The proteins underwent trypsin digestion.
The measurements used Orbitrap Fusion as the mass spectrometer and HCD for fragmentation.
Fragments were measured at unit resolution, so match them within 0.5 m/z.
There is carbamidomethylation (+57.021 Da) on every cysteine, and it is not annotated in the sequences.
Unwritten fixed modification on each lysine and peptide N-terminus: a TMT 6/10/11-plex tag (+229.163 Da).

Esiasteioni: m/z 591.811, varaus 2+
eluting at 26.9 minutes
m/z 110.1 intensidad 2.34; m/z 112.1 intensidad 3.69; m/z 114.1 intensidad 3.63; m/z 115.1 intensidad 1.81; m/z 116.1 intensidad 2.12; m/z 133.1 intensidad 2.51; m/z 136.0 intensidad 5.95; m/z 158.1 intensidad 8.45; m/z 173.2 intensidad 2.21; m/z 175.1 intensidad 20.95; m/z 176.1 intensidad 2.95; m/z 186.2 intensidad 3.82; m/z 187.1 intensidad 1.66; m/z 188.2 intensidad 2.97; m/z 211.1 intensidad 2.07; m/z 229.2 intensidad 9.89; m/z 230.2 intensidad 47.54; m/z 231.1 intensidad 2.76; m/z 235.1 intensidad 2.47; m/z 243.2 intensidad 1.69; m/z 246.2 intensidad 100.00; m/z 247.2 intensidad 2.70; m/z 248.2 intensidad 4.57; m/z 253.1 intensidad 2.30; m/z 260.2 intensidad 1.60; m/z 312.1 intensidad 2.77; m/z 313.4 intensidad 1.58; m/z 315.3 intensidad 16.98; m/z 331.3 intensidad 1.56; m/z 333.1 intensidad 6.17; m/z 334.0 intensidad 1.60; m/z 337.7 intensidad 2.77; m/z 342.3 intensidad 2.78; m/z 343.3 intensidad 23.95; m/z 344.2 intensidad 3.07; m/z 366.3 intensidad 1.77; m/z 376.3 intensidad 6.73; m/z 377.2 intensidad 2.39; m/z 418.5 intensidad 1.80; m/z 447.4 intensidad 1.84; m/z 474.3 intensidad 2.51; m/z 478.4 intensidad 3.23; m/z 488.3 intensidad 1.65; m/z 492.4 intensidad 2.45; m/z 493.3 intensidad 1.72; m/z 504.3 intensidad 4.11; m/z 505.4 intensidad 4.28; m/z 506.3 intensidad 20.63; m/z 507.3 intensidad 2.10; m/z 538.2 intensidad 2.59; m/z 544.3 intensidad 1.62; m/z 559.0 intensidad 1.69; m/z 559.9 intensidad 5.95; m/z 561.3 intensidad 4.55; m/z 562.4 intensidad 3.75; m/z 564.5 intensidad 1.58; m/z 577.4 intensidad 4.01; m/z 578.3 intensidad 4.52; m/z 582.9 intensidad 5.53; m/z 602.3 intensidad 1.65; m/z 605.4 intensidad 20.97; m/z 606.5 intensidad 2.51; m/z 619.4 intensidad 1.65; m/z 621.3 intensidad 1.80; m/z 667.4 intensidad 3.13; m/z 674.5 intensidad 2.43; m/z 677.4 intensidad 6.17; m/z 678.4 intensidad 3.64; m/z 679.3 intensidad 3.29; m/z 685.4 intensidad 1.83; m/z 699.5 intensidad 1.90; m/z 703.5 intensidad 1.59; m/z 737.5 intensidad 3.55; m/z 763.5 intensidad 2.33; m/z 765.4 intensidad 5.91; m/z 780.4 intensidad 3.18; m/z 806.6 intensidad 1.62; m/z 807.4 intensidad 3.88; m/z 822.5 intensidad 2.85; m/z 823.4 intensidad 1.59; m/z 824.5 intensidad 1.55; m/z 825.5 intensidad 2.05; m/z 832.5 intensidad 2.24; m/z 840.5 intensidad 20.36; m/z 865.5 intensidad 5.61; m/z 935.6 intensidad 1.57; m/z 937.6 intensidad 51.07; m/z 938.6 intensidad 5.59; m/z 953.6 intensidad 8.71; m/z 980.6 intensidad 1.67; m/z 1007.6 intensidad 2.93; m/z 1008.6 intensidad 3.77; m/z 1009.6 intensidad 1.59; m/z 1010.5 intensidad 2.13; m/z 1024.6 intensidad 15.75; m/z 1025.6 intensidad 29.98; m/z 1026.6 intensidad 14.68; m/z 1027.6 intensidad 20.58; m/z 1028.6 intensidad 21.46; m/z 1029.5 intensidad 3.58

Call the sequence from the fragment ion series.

A precursor at m/z 591.811 with charge 2+ means a neutral mass of 1181.607 Da.

y ladder, starting at 19.018 for water plus a proton, read from the C-terminus:
y1 175.1: +156.1 = R
y2 246.2: +71.1 = A
y? 578.3: +332.1 = a gap (residues unknown)
y? 677.4: +99.1 = V
y? 840.5: +163.1 = Y
Spacing between the final y ion and MH+: 342.1 = L/I with the terminal +229.16

For the b series, read from the N-terminus and start from a proton (1.007):
b1 343.3: +342.3 = L/I with the terminal +229.16
b2 506.3: +163.0 = Y
b3 605.4: +99.1 = V
b4 765.4: +160.0 = C(+57.02)
b5 822.5: +57.1 = G
b6 937.6: +115.1 = D
b7 1008.6: +71.0 = A
Remaining mass between the last b ion and MH+ - H2O: 156.0 = R

It matches IYVCGDAR, which is 1181.607 Da by calculation. The mass differences alone cannot distinguish L from I.

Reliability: 0.99
Peak assignments:
imm. Y: 136.0
y1-NH3: 158.1
y1: 175.1
y2-NH3: 229.2
y2: 246.2
a1: 315.3
b1: 343.3
a2: 478.4
b2: 506.3
b2 13C: 507.3
y5-NH3: 561.3
a3: 577.4
y5: 578.3
b3: 605.4
b3 13C: 606.5
y6: 677.4
a4: 737.5
b4: 765.4
b5: 822.5
y7: 840.5
b6: 937.6
b6 13C: 938.6
b7: 1008.6
b7 13C: 1009.6